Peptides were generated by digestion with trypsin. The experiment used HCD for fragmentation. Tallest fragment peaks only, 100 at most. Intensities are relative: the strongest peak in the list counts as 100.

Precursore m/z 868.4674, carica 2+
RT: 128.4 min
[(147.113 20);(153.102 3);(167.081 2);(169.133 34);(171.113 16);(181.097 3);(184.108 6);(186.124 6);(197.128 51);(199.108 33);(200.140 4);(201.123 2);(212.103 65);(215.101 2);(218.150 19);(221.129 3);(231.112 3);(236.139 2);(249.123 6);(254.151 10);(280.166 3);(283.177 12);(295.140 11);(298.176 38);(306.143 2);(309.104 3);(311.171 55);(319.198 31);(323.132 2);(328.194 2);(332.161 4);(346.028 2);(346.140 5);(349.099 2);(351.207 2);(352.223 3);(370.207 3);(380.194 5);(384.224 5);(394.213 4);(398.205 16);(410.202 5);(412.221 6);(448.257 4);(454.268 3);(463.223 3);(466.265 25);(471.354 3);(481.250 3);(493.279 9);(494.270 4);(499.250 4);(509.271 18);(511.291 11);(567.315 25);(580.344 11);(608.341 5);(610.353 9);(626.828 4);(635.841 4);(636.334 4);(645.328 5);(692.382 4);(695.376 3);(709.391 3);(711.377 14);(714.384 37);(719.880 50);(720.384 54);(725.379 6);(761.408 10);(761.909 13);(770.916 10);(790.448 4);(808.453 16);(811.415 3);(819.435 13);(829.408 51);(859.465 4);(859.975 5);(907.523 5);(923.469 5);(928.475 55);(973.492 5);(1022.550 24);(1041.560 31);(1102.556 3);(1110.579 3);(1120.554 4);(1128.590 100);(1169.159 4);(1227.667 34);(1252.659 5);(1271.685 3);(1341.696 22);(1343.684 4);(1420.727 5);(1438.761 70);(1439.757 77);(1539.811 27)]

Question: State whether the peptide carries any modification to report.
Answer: No reportable modification.

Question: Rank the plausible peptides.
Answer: VPTPNVSLVDFTFTAK [0.99]

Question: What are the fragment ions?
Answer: y(1) = 147.113 | y(2) = 218.150 | y(3) = 319.198 | y(4) = 466.265 | y(5) = 567.315 | y(6) = 714.384 | y(7) = 829.408 | y(8) = 928.475 | y(9) = 1041.560 | y(10) = 1128.590 | y(11) = 1227.667 | y(12) = 1341.696 | y(13) = 1438.761 | y(13)++ = 719.880 | y(14) = 1539.811 | b(2) = 197.128 | b(3) = 298.176 | b(5) = 509.271 | b(6) = 608.341 | b(7) = 695.376 | b(8) = 808.453 | b(9) = 907.523 | b(10) = 1022.550 | y(2)-H2O = 200.140 | y(2)-NH3 = 201.123 | y(4)-H2O = 448.257 | y(10)-H2O = 1110.579 | b(3)-H2O = 280.166 | b(8)-H2O = 790.448 | b(12)-H2O = 1252.659 | a(2) = 169.133 | a(6) = 580.344 | precursor-H2O++ = 859.465 | int. PT-CO = 171.113 | int. PT-H2O = 181.097 | int. PN-CO = 184.108 | int. PT = 199.108 | int. PN = 212.103 | int. VD = 215.101 | int. FT-CO = 221.129 | int. FT-H2O = 231.112 | int. FT = 249.123 | int. PNV = 311.171 | int. PNVS = 398.205 | int. PTPN = 410.202 | int. TPNV = 412.221 | int. PNVSLV = 610.353 | y(13)++ isotope = 720.384 | y(13) isotope = 1439.757

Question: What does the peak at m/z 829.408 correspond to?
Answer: Ion: y(7). m/z: 829.408. Corresponds to the last 7 residues (DFTFTAK), charge 1+.

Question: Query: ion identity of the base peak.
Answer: The peak at m/z 1128.590 belongs to y(10), i.e. the last 10 residues (SLVDFTFTAK), charge 1+.

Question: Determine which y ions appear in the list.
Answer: y1, y2, y3, y4, y5, y6, y7, y8, y9, y10, y11, y12, y13 and y14.